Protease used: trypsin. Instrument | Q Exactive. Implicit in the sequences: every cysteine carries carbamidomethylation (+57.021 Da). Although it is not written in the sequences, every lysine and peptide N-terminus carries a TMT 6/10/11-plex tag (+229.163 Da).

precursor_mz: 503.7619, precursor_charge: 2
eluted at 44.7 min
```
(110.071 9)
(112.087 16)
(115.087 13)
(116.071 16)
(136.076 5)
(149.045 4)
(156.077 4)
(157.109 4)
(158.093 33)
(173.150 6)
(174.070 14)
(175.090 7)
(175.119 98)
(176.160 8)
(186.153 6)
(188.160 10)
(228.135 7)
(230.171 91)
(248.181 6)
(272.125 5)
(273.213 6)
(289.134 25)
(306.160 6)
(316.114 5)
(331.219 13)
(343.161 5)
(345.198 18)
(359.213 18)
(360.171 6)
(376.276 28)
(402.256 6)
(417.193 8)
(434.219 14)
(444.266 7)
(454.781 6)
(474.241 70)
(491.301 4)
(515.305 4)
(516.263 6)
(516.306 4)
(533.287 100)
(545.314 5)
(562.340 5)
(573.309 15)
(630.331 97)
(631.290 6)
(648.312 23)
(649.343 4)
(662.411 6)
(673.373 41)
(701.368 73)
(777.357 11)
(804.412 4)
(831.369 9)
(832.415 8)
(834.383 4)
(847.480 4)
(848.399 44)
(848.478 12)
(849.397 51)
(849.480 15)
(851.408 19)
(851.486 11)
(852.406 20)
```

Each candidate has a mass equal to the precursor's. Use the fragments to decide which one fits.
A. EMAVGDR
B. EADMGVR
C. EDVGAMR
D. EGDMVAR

(C)
Per candidate, the matched b and y ions number 4 for A, 4 for B, 11 for C and 4 for D.

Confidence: confident
Assignments:
112.09  imm. R-NH3
157.11  y1-H2O
158.09  y1-NH3
175.12  y1
228.14  internal VGA
230.17  intact tag
272.13  internal DVG
289.13  y2-NH3
306.16  y2
331.22  a1
343.16  internal DVGA
359.21  b1
360.17  y3-NH3
417.19  y4-NH3
434.22  y4
474.24  b2
516.26  y5-NH3
533.29  y5
545.31  a3
573.31  b3
630.33  b4
631.29  y6-NH3
648.31  y6
673.37  a5
701.37  b5
804.41  a6
832.42  b6